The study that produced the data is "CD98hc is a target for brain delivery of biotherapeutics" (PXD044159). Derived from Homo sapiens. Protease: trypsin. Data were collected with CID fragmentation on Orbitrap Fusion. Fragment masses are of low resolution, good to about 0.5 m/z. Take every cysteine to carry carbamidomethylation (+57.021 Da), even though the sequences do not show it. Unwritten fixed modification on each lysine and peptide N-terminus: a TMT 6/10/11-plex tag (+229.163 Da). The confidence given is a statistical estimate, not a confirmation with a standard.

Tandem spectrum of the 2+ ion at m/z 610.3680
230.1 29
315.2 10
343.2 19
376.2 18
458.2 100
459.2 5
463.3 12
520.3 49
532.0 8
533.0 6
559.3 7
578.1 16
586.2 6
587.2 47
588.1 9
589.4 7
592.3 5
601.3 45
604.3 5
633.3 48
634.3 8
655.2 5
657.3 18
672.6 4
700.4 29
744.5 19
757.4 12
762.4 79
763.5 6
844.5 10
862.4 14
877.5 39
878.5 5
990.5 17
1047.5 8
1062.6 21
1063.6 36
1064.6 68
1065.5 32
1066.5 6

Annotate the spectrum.
376.2 -> y1, 463.3 -> y2, 520.3 -> y3, 633.3 -> y4, 762.4 -> y5, 877.5 -> y6, 343.2 -> b1, 458.2 -> b2, 587.2 -> b3, 700.4 -> b4, 757.4 -> b5, 844.5 -> b6, 744.5 -> y5-H2O, 315.2 -> a1, 559.3 -> a3, 601.3 -> precursor-H2O++, 459.2 -> b2 isotope, 588.1 -> b3 isotope, 634.3 -> y4 isotope, 763.5 -> y5 isotope, 878.5 -> y6 isotope

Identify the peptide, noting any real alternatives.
{"LDELGSK": 0.99}

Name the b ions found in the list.
b1, b2, b3, b4, b5 and b6.

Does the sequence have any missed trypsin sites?
No missed sites.

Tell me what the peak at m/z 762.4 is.
Peak m/z 762.4 -> y5: the last 5 residues (ELGSK), charge 1+.